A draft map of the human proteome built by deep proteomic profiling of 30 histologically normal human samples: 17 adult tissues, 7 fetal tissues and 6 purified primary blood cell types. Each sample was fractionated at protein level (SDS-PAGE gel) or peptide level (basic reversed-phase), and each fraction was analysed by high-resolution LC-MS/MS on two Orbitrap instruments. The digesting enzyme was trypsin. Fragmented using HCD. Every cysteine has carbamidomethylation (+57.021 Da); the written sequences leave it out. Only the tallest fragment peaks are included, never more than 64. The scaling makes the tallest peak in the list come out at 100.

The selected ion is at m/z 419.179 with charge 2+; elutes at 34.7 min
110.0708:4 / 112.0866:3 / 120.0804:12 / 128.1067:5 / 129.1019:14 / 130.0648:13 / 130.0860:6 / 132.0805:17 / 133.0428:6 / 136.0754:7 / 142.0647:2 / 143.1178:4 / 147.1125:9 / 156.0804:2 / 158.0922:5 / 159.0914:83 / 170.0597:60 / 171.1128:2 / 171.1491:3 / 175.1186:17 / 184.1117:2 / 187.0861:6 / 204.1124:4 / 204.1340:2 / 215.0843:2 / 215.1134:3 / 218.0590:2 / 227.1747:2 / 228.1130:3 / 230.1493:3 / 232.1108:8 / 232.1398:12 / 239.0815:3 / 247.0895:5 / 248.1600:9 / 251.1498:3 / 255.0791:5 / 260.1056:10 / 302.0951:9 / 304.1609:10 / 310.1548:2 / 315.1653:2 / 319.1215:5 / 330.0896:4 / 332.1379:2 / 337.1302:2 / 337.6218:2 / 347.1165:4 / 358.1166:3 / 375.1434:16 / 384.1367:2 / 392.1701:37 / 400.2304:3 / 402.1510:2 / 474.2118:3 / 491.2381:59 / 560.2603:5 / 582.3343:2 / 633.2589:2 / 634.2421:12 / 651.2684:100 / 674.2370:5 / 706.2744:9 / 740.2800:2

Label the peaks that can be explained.
112.0866: immonium R-17
133.0428: immonium C(cam)
158.0922: y1-17
159.0914: immonium W
175.1186: y1
215.1134: y2-17
218.0590: internal-CG
232.1108: internal-CV-28
232.1398: y2
260.1056: internal-CV
319.1215: a2
347.1165: b2
375.1434: y3-17
392.1701: y3
474.2118: y4-17
491.2381: y4
634.2421: y5-17
651.2684: y5

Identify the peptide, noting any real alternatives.
WCVCGR - 0.99

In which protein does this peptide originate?
CDGSH iron-sulfur domain-containing protein 3, mitochondrial (CISD3, P0C7P0), residues 59 to 64.

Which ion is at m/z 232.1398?
Peak m/z 232.1398 -> y2: the last 2 residues (GR), charge 1+.

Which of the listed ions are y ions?
y1, y2, y3, y4 and y5.

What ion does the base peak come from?
The ion y5 gives the peak at m/z 651.2684; it corresponds to the last 5 residues (CVCGR), charge 1+.